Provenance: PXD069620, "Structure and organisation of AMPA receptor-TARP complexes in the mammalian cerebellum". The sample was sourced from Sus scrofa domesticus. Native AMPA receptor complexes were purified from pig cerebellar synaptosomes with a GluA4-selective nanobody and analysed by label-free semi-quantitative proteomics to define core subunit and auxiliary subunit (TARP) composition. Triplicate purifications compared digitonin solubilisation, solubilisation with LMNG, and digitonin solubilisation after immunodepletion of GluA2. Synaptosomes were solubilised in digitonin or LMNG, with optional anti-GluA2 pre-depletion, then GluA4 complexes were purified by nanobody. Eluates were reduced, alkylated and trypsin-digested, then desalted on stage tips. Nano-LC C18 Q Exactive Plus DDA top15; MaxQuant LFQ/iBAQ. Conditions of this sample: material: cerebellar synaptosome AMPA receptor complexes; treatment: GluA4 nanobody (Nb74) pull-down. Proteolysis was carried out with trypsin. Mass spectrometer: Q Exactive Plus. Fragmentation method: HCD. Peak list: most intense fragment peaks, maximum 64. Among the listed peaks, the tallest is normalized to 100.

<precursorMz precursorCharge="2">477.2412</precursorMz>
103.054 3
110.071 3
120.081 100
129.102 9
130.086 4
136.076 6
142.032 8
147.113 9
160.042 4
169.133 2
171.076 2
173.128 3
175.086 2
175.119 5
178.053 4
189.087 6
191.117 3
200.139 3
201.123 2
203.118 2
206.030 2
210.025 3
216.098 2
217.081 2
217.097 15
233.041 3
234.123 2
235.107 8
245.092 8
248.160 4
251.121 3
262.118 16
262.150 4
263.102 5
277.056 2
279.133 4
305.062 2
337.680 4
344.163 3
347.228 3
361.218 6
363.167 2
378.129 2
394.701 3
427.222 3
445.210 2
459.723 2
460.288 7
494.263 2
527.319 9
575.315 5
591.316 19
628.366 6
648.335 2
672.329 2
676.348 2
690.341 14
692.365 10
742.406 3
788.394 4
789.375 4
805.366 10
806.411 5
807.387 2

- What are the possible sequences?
  FNTPM[Oxidation]VTK (confidence 99%)

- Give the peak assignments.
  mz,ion
147.113,y1
248.160,y2
347.228,y3
494.263,y4
591.316,y5
692.365,y6
806.411,y7
262.118,b2
363.167,b3
129.102,y1-H2O
130.086,y1-NH3
527.319,y5-CH4SO
628.366,y6-CH4SO
337.680,y6-H2O++
742.406,y7-CH4SO
788.394,y7-H2O
394.701,y7-H2O++
245.092,b2-NH3
234.123,a2
173.128,int. VT-CO
201.123,int. VT
216.098,int. NT
344.163,int. PM[Oxidation]V
445.210,int. TPM[Oxidation]V
120.081,immonium F

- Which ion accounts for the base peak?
  The peak at m/z 120.081 comes from immonium F, that is, the immonium ion of phenylalanine.